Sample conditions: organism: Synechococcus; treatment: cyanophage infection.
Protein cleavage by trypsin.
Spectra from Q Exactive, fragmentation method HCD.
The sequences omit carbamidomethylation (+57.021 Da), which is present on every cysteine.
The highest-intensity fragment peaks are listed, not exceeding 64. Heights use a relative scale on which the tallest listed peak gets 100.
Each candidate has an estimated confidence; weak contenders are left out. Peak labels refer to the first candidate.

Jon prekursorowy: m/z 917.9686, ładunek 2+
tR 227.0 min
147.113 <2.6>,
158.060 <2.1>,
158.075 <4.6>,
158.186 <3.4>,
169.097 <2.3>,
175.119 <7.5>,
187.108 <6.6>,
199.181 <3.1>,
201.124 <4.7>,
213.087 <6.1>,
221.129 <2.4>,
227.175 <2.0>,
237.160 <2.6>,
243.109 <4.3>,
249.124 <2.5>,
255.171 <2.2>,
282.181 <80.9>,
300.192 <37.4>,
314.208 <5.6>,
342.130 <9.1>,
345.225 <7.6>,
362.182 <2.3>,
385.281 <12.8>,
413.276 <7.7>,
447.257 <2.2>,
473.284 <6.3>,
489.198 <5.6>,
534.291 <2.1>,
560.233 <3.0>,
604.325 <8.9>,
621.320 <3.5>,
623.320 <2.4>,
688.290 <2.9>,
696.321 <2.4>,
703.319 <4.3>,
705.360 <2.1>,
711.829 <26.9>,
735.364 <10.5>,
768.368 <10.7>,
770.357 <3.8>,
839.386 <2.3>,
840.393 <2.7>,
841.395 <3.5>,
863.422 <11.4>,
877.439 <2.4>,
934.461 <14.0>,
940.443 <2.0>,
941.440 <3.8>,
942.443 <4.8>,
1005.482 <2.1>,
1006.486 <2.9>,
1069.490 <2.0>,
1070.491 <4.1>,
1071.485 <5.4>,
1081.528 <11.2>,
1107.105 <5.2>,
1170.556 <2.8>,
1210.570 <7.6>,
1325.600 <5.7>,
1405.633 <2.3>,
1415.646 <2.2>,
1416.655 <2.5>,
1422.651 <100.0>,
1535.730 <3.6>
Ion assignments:
- 175.119: y1 +R
- 345.225: y3 +GI
- 473.284: y4 +Q
- 604.325: y5 +M
- 735.364: y6 +M
- 863.422: y7 +Q
- 934.461: y8 +A
- 1081.528: y9 +F
- 1210.570: y10 +E
- 1325.600: y11 +D
- 1422.651: y12 +P
- 711.829: y12 2+
- 1535.730: y13 +L
- 768.368: y13 2+
- 187.108: b2 +VS
- 300.192: b3 +L
- 413.276: b4 +L
- 1405.633: y12-NH3
- 703.319: y12-NH3 2+
- 169.097: b2-H2O
- 282.181: b3-H2O
- 385.281: a4
- 199.181: int(LL-CO)
- 201.124: int(SL)
- 213.087: int(PD)
- 227.175: int(LL)
- 314.208: int(SLL)
- 342.130: int(PDE)
- 489.198: int(PDEF)
- 560.233: int(PDEFA)
- 688.290: int(PDEFAQ)
Best match: VSLLPDEFAQMMQGIR
Assignment confidence: almost certain
Formula: C80H131N21O24S2; Mass error: +5.9 ppm; Matched intensity: 81%; Cleavages seen: 13 of 15; Observed mass: 1833.923 Da